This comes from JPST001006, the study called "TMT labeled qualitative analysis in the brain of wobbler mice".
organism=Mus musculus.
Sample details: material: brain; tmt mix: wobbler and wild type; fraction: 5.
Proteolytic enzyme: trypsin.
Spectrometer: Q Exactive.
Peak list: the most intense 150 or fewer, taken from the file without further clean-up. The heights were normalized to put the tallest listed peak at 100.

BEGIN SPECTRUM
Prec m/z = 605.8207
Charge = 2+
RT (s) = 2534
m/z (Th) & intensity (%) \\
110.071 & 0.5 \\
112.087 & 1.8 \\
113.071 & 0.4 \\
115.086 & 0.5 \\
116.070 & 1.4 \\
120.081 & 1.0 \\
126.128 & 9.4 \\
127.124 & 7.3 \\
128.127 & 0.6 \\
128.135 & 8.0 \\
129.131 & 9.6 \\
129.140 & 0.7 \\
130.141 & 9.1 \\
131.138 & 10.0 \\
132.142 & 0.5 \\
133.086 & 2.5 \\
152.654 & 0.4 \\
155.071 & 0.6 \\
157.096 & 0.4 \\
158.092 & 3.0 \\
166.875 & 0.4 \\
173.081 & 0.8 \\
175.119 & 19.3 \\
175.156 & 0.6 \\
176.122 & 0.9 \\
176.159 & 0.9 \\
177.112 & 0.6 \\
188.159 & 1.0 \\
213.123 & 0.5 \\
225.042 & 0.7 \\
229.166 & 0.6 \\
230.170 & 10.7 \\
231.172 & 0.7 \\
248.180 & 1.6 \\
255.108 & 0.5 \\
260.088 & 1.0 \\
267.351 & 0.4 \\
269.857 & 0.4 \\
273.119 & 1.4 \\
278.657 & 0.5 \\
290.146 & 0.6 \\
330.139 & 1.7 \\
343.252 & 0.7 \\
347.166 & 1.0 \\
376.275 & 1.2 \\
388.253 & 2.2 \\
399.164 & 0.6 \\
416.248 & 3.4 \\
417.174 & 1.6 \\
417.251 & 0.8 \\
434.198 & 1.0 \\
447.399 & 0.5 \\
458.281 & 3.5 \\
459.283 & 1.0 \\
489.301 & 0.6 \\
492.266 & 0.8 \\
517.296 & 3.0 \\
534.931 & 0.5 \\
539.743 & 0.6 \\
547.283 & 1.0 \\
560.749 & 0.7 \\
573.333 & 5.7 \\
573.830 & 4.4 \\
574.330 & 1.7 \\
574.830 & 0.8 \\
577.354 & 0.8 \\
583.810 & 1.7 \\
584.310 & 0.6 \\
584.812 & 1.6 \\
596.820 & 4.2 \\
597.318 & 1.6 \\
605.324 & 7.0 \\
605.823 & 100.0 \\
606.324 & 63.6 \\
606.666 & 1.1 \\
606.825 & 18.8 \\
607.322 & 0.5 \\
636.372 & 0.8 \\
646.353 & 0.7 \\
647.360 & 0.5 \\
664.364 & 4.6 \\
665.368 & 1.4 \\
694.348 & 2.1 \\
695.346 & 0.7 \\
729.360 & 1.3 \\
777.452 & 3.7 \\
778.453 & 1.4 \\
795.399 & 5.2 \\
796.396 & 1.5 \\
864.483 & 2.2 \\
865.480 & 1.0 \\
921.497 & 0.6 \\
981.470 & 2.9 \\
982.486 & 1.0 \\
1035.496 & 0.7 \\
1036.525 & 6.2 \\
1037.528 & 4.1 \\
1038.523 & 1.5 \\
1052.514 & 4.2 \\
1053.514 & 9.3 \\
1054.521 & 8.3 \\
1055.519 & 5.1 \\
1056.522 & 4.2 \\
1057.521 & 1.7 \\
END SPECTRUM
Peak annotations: Imm-R-NH3 (112.087) | Imm-F (120.081) | reporter ion (126.128) | reporter ion (127.124) | reporter ion (128.127) | reporter ion (128.135) | reporter ion (129.131) | reporter ion (129.140) | reporter ion (130.141) | reporter ion (131.138) | reporter ion iso1 (132.142) | y1-NH3 (158.092) | y1 (175.119) | y1 iso1 (176.122) | cleaved tag (230.170) | cleaved tag iso1 (231.172) | SGD internal (260.088) | y2-NH3 (273.119) | y2 (290.146) | y3-NH3 (330.139) | y3 (347.166) | a1 (388.253) | b1 (416.248) | y4-NH3 (417.174) | b1 iso1 (417.251) | y4 (434.198) | a2 (489.301) | b2 (517.296) | y5 (547.283) | precursor-H2O 2+ (596.820) | precursor-H2O 2+ iso1 (597.318) | precursor 2+ (605.823) | precursor 2+ iso1 (606.324) | precursor 2+ iso2 (606.825) | precursor 2+ iso3 (607.322) | a3 (636.372) | b3-H2O (646.353) | b3-H2O iso1 (647.360) | b3 (664.364) | b3 iso1 (665.368) | y6 (694.348) | y6 iso1 (695.346) | b4 (777.452) | b4 iso1 (778.453) | y7 (795.399) | y7 iso1 (796.396) | b5 (864.483) | b5 iso1 (865.480) | b6 (921.497) | b7 (1036.525) | b7 iso1 (1037.528) | b7 iso2 (1038.523)
What it could be:
1. (tmt)-WTFLSGDR (confident, 99%)
Modified residues: a TMT 6/10/11-plex tag on the N-terminus; Elemental formula: C53[13C]4H84N13[15N]O15; Calculated monoisotopic mass: 1209.6345 Da; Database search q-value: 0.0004; Species: Mus musculus; Order not shown by the fragments: none